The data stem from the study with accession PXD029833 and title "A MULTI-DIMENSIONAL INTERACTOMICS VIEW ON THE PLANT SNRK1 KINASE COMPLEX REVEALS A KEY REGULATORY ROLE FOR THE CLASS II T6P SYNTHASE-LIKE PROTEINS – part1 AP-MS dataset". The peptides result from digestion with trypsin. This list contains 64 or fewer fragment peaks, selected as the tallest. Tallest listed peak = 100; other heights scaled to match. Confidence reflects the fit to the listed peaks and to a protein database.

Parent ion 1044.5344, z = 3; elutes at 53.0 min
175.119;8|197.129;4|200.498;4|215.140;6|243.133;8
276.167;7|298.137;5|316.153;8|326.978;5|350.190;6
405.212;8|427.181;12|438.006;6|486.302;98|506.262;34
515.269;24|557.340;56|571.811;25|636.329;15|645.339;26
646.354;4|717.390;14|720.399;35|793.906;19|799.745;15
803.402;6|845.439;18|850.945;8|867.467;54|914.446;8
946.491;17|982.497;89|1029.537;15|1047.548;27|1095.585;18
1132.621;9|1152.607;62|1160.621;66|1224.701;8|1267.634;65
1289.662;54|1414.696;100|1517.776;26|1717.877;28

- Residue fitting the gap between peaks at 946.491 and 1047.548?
  The match is threonine (T): gap 101.057, residue mass 101.048.

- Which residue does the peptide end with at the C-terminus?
  R, that is, arginine.

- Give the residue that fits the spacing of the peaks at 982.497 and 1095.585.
  Difference 113.088, in line with leucine or isoleucine (L/I) (residue mass 113.084).

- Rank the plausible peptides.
  RTLSSTAQTTIEIDSLFDGIDFYAPITR - 99%

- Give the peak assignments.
  y1 at 175.119; y2 at 276.167; y4 at 486.302; y5 at 557.340; y6 at 720.399; y7 at 867.467; y8 at 982.497; y9 at 1095.585; y10 at 1152.607; y11 at 1267.634; y12 at 1414.696; b6 at 646.354; b7 at 717.390; b8 at 845.439; b9 at 946.491; b10 at 1047.548; b11 at 1160.621; b12 at 1289.662; b12++ at 645.339; b14 at 1517.776; b16 at 1717.877; b7-H2O++ at 350.190; b10-H2O at 1029.537; b10-H2O++ at 515.269; b11-H2O++ at 571.811; b12-H2O++ at 636.329; b15-H2O++ at 793.906; b16-NH3++ at 850.945; int TL-H2O at 197.129; int TL at 215.140; int IE at 243.133

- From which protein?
  Heat shock 70 kDa protein 3 (HSP70-3, O65719), residues 278 to 305.

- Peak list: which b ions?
  b6, b7, b8, b9, b10, b11, b12, b14 and b16.